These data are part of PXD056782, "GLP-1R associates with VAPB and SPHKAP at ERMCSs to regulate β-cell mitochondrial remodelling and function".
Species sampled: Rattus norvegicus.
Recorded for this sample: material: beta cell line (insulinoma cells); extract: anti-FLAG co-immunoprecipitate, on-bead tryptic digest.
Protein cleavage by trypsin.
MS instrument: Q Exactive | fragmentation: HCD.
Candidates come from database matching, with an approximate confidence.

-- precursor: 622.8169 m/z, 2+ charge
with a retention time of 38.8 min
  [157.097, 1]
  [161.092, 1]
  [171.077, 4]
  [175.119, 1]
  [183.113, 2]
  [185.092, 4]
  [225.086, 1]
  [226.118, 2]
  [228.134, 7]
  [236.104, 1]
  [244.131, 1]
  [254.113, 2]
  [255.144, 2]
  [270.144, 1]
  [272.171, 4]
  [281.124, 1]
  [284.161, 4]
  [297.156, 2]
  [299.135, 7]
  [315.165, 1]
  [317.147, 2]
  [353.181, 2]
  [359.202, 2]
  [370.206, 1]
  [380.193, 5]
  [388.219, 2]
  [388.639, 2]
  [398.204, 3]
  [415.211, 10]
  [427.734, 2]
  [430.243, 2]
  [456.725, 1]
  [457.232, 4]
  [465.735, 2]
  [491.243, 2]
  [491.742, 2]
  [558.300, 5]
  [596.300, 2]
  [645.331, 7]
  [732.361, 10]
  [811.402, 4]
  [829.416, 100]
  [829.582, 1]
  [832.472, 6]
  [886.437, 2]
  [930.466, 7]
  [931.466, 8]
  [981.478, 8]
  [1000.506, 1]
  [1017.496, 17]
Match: AGVSTPSSGAASPR
Confidence in the match: near certain
Runners-up: none
Mods: none; Precursor error: +2.9 ppm; Explained intensity: 75%; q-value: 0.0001; Source protein: SLAIN motif family, member 2 (Slain2, G3V6A2); Location: 52-65
Fragment ions: y1 at 175.119; y2 at 272.171; y3 at 359.202; y4 at 430.243; y6 at 558.300; y7 at 645.331; y8 at 732.361; y9 at 829.416; y9++ at 415.211; y10 at 930.466; y10++ at 465.735; y11 at 1017.496; b3 at 228.134; b4 at 315.165; y2-NH3 at 255.144; y9-H2O at 811.402; y10-H2O++ at 456.725; b4-H2O at 297.156; b5-H2O at 398.204; GV internal at 157.097; PS internal at 185.092; GVS-H2O internal at 226.118; GVS internal at 244.131; y10 isotope at 931.466